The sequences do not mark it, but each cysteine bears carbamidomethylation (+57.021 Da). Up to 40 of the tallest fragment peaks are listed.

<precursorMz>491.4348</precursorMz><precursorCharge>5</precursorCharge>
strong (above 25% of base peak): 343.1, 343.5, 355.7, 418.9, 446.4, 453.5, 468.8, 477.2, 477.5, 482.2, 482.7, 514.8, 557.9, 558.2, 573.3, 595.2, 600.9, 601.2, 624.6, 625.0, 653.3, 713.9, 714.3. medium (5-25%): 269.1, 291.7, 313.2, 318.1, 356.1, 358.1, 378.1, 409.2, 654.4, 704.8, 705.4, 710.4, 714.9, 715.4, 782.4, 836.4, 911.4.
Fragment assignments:
| m/z | ion |
|---|---|
| 269.1 | y4 2+ |
| 477.5 | y14 3+ |
| 836.4 | y16 2+ |
| 558.2 | y16 3+ |
| 601.2 | y17 3+ |
| 625.0 | y18 3+ |
| 313.2 | b3 |
| 291.7 | b6 2+ |
| 653.3 | b7 |
| 782.4 | b8 |
| 911.4 | b9 |
| 713.9 | b14 2+ |
| 704.8 | b14-H2O 2+ |
| 654.4 | b7 iso1 |
Suggested sequence: GVRPATAEELAHGHPHGAGAHEHD
Estimated confidence: 90%
PTMs: none
Formula: C103H153N37O34
Precursor mass error: -0.2 ppm
Matched intensity: 26%
Bond coverage: 8 of 23
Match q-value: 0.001
From protein: Peptidyl-prolyl cis-trans isomerase (BAE27_13135, A0A1E7YJU2)
Measured neutral mass: 2452.138 Da
Residues whose order the peaks leave open: G1-R3, P4-T6, A11-H14, P15-A20, H21-D24

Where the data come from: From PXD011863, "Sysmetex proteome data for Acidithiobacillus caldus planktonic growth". The sample under study is from Acidithiobacillus caldus. Sample conditions: material: planktonic cells. The protease here was trypsin. Measurements were performed with LTQ Orbitrap Elite as the instrument. Fragment tolerance: 0.5 m/z.